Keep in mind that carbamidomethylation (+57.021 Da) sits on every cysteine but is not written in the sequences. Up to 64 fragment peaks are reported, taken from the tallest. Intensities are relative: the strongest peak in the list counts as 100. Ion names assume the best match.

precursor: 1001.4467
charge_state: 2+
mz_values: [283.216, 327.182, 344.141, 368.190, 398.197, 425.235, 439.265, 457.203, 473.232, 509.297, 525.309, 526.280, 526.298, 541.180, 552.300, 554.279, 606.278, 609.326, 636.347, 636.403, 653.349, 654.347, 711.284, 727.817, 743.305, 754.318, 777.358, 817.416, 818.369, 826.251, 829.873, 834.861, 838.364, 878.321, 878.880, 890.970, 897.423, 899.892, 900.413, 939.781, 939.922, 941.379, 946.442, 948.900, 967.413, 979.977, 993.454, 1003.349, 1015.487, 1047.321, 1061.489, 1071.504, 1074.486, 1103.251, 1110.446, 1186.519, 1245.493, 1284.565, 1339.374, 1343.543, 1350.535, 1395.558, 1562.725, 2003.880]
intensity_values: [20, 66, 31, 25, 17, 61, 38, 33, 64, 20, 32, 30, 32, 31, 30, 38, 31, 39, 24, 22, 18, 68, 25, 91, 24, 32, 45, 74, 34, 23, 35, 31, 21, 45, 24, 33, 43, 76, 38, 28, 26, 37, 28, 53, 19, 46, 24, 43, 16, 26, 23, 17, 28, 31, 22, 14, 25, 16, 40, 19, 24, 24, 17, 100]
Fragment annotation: y_5 473.232, b_5 554.279, y_15 2+ 829.873, b_3 344.141, a_5 526.280, b_17-H2O 2+ 939.922, y_16-NH3 2+ 878.880, b_9 1061.489, b_6 653.349
Rank 1: EVDPLVYNMSHEDPGNVS
Probability: 70%
Competing matches: none of these [30%]

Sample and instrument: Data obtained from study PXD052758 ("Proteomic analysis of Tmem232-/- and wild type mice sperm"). Derived from Mus musculus. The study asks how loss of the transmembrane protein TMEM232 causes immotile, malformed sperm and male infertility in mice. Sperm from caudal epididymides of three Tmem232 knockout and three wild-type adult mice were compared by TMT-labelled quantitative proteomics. The sample: material: sperm from caudal epididymis; time: 8 weeks old; multiplexed genotypes: Tmem232 knockout and wild type. Protease: trypsin. Data were collected on timsTOF Pro. Fragment m/z values are singly charged equivalents where a charge could be assigned, and as recorded otherwise.